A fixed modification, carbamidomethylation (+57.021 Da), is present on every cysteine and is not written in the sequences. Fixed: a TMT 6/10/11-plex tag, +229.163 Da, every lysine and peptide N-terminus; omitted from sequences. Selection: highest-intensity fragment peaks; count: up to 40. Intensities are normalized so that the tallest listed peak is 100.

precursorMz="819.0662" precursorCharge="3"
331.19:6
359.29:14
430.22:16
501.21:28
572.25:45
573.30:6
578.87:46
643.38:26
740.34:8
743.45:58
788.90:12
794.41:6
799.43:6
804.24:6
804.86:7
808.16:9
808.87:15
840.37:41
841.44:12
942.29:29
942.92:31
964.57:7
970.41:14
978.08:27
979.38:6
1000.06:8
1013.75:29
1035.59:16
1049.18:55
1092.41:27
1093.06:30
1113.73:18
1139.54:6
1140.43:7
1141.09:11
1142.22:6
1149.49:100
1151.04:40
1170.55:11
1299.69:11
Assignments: 331.19 [a(1)] | 359.29 [b(1)] | 430.22 [b(2)] | 501.21 [b(3)] | 572.25 [b(4)] | 573.30 [b(4) iso1] | 578.87 [y(10)(2+)] | 643.38 [y(11)(2+)] | 740.34 [b(6)] | 743.45 [y(13)(2+) or y(7)] | 808.87 [b(13)(2+)] | 840.37 [y(8)] | 942.92 [y(17)(2+)] | 964.57 [b(16)(2+)] | 970.41 [b(8)] | 978.08 [y(18)(2+)] | 979.38 [y(9)-NH3] | 1000.06 [b(17)(2+)] | 1013.75 [y(19)(2+)] | 1035.59 [b(18)(2+)] | 1049.18 [y(20)(2+)] | 1092.41 [b(19)(2+)] | 1139.54 [y(10)-NH3] | 1141.09 [b(20)(2+)] | 1170.55 [b(10)] | 1299.69 [b(11)]
Best candidate: EAAAPATEAEECRPSQAANPR (confidence 99%)
PTMs: only the fixed ones | Monoisotopic mass: 2454.1760 Da | Precursor mass error: +0.3 ppm | Explained intensity: 66% | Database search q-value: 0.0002 | Order not fixed by the main ion series: P5-A6, T7-E8, A9-E10, C12-R13, P14-Q16

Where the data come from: Sample origin: Paratrimastix pyriformis. For digestion, trypsin was used. Mass spectrometer: Orbitrap Fusion. Fragmentation method: CID. Expect fragment mass errors of up to 0.5 m/z.